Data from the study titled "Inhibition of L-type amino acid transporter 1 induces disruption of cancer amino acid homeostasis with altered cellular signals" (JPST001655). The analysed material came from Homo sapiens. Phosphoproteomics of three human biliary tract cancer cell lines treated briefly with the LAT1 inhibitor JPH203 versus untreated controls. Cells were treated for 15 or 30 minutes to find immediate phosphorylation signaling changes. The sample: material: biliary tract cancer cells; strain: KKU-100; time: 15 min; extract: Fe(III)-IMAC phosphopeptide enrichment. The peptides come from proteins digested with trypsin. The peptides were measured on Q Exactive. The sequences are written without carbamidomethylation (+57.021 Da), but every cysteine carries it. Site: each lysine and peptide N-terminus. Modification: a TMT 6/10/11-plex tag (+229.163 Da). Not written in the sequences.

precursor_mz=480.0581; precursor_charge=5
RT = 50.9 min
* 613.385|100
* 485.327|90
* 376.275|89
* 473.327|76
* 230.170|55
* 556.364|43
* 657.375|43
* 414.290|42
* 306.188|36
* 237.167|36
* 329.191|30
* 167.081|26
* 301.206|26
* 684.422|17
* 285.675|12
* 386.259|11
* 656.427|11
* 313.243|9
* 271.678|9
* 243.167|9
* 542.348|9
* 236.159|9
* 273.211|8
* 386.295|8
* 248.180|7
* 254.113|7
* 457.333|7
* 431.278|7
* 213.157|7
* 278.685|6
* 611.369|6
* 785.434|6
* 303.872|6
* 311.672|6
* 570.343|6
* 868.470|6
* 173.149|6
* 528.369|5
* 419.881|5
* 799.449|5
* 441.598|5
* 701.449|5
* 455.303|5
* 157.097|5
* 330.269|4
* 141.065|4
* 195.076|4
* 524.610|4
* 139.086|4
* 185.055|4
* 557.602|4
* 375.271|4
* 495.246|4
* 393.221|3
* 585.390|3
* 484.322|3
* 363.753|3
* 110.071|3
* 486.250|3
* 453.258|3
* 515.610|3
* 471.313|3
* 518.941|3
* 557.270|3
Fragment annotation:
b1 +A	301.206
b2 +I	414.290
b3 +Q	542.348
b4 +D	657.375
b5 +Q	785.434
a1	273.211
a2	386.295
tag ion	230.170
Assignment: AIQDQLVFSVSVEM[Oxidation]LRCR
Confidence in the match: 0.90
Also possible: n/a
Molecular formula: C100[13C]4H175N28[15N]O31S2
Intensity explained: 20%
From protein: OTU domain-containing protein 6A (OTUD6A, Q7L8S5)
Location: 156-173
Protein's organism: Homo sapiens
Residues whose order the peaks leave open: L6-R18